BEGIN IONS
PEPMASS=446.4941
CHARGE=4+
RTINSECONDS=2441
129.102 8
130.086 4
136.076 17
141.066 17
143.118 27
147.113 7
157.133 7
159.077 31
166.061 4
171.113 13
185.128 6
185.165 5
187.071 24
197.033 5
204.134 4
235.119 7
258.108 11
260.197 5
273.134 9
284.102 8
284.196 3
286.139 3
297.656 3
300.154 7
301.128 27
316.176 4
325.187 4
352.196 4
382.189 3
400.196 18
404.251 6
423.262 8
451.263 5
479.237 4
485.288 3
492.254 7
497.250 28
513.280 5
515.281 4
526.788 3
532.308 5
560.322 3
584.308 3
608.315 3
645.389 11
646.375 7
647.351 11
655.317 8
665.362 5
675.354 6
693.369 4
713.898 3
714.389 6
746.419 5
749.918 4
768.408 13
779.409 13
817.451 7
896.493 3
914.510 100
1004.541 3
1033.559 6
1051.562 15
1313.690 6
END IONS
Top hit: VADALVYHPAVSHYLK (0.99)
Mods: none; Elemental formula: C84H127N21O22; Calculated mass: 1781.9465 Da; Explained intensity: 68%; Backbone bonds with an ion: 13 of 15; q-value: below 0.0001; Residues whose order the peaks leave open: V1-A2, V6-Y7
Matched peaks:
129.102,y1-H2O
130.086,y1-NH3
136.076,immonium Y
143.118,a2
147.113,y1
157.133,internal AL-CO
159.077,internal AD-CO
171.113,b2
185.128,internal AL
187.071,internal AD
258.108,internal ADA
260.197,y2
273.134,internal YH-CO
284.196,internal ALV
286.139,b3
300.154,internal DAL
301.128,internal YH
400.196,internal VYH
423.262,y3
492.254,internal PAVSH
513.280,internal LVYH
560.322,y4
647.351,y5
655.317,internal PAVSHY
713.898,y12^2
714.389,b7-H2O
746.419,y6
817.451,y7
896.493,y8-H2O
914.510,y8
1033.559,y9-H2O
1051.562,y9
1313.690,y11
Probably co-isolated: HPVYPVLQSIGK [z=3] - y2 204.134, b2 235.119, y4 404.251, b4 497.250, y5 532.308, y6 645.389, b6 693.369

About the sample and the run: The sample is from Sordaria macrospora. Experimental condition: strain: R19027 (wild type); genotype: wild type; genome: PRJNA391581; material: mycelium; time: 7 days; medium: BMM liquid medium; method: trypsin digestion, pH 8. Protease used: trypsin.